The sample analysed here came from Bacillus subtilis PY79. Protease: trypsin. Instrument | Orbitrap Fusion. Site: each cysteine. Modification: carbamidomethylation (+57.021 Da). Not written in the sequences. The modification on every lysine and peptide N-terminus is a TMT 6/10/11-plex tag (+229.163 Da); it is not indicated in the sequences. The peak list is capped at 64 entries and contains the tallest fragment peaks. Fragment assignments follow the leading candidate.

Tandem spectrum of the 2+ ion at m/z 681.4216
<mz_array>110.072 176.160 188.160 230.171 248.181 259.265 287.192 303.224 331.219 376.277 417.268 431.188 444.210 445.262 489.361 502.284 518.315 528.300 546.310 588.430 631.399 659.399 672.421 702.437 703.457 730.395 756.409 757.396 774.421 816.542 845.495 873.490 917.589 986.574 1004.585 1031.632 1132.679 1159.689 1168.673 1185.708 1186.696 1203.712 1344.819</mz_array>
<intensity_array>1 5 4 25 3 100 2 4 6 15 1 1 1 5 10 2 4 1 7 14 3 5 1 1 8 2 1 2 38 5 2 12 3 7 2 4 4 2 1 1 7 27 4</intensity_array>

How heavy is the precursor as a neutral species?
Neutral mass: 1360.829 Da; formula: (m/z − 1.00728) × 2.

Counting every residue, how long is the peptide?
Length: 8 residues.

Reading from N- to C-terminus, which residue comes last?
It is lysine (K).

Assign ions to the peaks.
y1 = 376.28 | y2 = 489.36 | y3 = 588.43 | y4 = 703.46 | y5 = 816.54 | y6 = 917.59 | y7 = 1031.63 | b1 = 331.22 | b2 = 445.26 | b3 = 546.31 | b4 = 659.40 | b5 = 774.42 | b6 = 873.49 | b7 = 986.57 | b3-H2O = 528.30 | b5-H2O = 756.41 | b5-NH3 = 757.40 | a1 = 303.22 | a2 = 417.27 | a3 = 518.32 | a4 = 631.40 | a6 = 845.50 | prec-H2O 2+ = 672.42 | internal NTLD = 444.21 | cleaved tag = 230.17

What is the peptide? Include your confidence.
TNTLDVLK
Posterior probability: 99%